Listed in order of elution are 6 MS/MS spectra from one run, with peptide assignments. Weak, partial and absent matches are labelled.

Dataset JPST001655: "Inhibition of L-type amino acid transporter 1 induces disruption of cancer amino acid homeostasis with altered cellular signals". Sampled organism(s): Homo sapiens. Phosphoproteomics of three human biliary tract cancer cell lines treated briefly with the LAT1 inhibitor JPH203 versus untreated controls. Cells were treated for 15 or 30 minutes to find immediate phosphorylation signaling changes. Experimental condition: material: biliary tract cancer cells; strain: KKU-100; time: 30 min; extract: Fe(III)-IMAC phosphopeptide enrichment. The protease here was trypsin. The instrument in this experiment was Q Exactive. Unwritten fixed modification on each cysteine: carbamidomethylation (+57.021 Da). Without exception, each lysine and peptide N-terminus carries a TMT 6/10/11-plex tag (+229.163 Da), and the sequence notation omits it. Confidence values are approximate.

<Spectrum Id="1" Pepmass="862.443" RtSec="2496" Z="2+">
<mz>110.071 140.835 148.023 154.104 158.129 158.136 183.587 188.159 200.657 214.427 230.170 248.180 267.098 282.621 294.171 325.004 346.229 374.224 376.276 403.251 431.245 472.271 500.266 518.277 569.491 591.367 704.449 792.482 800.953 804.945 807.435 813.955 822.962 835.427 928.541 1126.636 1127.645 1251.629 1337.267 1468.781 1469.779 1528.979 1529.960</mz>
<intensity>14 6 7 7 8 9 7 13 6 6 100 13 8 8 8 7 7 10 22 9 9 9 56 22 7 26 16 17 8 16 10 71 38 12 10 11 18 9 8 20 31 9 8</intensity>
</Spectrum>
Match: GSGS(ph)PTHSLSQK
How sure: 0.90
Alternative assignments: GSGSPT(ph)HSLSQK [0.05]
Mods: phosphorylation on S4
Calculated mass: 1722.8708 Da
Labelled peaks (top candidate): 110.071 imm. H, 230.170 tag ion, 346.229 a2, 374.224 b2, 376.276 y1, 403.251 a3, 431.245 b3, 500.266 b4-H3PO4, 518.277 b9-H3PO4^2, 591.367 y3, 704.449 y4, 835.427 b7-H3PO4, 928.541 y6, 1126.636 y8

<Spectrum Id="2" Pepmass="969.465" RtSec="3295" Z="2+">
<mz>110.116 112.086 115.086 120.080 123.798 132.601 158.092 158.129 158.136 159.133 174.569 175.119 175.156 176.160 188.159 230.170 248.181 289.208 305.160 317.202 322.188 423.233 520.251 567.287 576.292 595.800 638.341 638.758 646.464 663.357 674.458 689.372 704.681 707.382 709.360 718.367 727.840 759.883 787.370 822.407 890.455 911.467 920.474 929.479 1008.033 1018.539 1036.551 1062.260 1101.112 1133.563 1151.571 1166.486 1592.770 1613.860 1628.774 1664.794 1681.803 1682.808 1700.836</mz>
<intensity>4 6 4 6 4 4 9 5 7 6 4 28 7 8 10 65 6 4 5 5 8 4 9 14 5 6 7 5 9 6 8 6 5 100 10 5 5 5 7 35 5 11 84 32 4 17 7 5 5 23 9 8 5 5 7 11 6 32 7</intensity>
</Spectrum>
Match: SKS(ph)CDDGLNTFR
How sure: 0.99
Mods: phosphorylation on S3
Calculated mass: 1936.9120 Da
Labelled peaks: 112.086 imm. R-NH3, 120.080 imm. F, 158.092 y1-NH3, 175.119 y1, 230.170 tag ion, 289.208 a1, 305.160 y2-NH3, 317.202 b1, 322.188 y2, 423.233 y3, 520.251 y4-NH3, 567.287 b6-H3PO4^2, 595.800 b7-H3PO4^2, 646.464 a2, 674.458 b2, 689.372 y6-H2O, 707.382 y6, 709.360 b9-H3PO4^2, 759.883 b10-H3PO4^2, 822.407 y7, 920.474 precursor-H3PO4^2, 1018.539 b5-H3PO4, 1133.563 b6-H3PO4, 1166.486 y10-H3PO4

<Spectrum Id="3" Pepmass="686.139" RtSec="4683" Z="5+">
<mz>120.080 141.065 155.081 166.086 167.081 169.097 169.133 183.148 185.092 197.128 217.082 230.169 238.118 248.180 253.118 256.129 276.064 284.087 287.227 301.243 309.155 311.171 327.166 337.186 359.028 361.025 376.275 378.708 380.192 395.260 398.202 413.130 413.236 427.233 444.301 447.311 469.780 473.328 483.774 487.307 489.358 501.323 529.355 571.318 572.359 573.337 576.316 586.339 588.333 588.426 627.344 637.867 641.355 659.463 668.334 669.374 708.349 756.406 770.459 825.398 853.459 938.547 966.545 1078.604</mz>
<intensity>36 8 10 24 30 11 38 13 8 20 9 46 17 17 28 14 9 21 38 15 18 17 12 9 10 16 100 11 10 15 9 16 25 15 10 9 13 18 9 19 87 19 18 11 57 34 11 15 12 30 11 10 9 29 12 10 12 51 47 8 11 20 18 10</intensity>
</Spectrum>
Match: TLENS(ph)PISSCDTSDTEGPVPVNSAAVLK
How sure: 0.90
Mods: phosphorylation on S5
Calculated mass: 3425.6679 Da
Labelled peaks: 230.169 tag ion, 311.171 int PVN, 376.275 y1, 398.202 int PVNS, 444.301 b2, 489.358 y2, 573.337 b3, 588.426 y3, 659.463 y4, 669.374 b4-H2O, 756.406 b5-H3PO4, 853.459 b6-H3PO4, 966.545 b7-H3PO4

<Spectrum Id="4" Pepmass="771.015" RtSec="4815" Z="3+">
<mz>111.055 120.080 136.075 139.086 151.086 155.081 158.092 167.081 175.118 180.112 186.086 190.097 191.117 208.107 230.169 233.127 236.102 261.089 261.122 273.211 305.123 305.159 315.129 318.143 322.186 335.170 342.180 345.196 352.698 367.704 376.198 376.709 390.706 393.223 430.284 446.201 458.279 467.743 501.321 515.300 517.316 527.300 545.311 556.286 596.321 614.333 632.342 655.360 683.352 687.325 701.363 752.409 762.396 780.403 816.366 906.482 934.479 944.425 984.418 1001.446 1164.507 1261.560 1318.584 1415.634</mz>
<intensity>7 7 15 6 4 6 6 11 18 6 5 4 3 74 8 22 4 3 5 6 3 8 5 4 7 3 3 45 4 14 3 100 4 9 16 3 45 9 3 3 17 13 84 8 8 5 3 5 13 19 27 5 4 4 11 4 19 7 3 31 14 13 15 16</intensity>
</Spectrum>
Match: DLSSS(ph)PPGPYGQEMYAFR
How sure: 0.98
Mods: phosphorylation on S5
Calculated mass: 2310.0231 Da
Labelled peaks: 120.080 imm. F, 136.075 imm. Y, 155.081 int PG, 158.092 y1-NH3, 175.118 y1, 186.086 int GQ, 230.169 tag ion, 233.127 int PY-CO, 261.089 int EM, 261.122 int PY, 305.159 y2-NH3, 315.129 int GQE, 318.143 int GPY, 322.186 y2, 345.196 b1, 376.198 y3-NH3, 393.223 y3, 430.284 a2, 446.201 int PYGQ, 458.279 b2, 517.316 a3, 527.300 b3-H2O, 545.311 b3, 556.286 y4, 614.333 b4-H2O, 632.342 b4, 687.325 y5, 701.363 b5-H3PO4, 816.366 y6, 944.425 y7, 984.418 y8-NH3, 1001.446 y8, 1164.507 y9, 1261.560 y10, 1318.584 y11, 1415.634 y12

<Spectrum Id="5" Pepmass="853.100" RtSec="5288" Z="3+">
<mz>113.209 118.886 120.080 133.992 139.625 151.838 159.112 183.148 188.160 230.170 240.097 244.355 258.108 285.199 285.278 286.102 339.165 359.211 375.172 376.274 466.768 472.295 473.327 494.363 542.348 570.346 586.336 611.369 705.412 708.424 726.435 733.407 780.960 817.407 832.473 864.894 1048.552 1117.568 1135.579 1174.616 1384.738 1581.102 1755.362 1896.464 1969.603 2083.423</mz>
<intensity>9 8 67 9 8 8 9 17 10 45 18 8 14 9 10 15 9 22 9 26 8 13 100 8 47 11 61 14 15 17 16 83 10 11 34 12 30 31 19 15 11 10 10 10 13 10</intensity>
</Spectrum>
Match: ELNFVTDSVEQELPSS(ph)PK
How sure: 0.95
Mods: phosphorylation on S16
Calculated mass: 2556.2766 Da
Labelled peaks: 120.080 imm. F, 230.170 tag ion, 240.097 int EQ-H2O, 258.108 int EQ, 359.211 b1, 376.274 y1, 472.295 b2, 473.327 y2, 542.348 y3-H3PO4, 586.336 b3, 705.412 a4, 726.435 y5-H3PO4, 733.407 b4, 832.473 b5, 1048.552 b7, 1117.568 b8-H2O, 1135.579 b8

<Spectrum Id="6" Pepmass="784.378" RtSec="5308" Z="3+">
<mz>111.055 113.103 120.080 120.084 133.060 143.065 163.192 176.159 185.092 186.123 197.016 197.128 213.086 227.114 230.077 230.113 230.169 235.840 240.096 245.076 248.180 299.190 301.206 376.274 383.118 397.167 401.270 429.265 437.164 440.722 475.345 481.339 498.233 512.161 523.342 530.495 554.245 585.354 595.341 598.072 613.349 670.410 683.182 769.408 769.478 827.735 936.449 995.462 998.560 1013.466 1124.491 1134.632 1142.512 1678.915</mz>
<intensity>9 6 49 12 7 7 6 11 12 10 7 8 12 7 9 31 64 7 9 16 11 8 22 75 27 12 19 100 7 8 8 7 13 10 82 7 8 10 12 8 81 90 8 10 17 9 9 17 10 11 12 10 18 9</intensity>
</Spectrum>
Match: AQPSSS(ph)EDELDNVFFK
How sure: 0.55
Alternative assignments: AQPSS(ph)SEDELDNVFFK [0.40]
Labelled peaks (top candidate): 120.080 imm. F, 185.092 int PS, 230.077 int DN, 230.169 tag ion, 245.076 int ED, 301.206 b1, 376.274 y1, 401.270 a2, 429.265 b2, 523.342 y2, 585.354 a4, 595.341 b4-H2O, 613.349 b4, 670.410 y3, 769.408 b6-H3PO4, 769.478 y4, 1013.466 b8-H3PO4, 1142.512 b9-H3PO4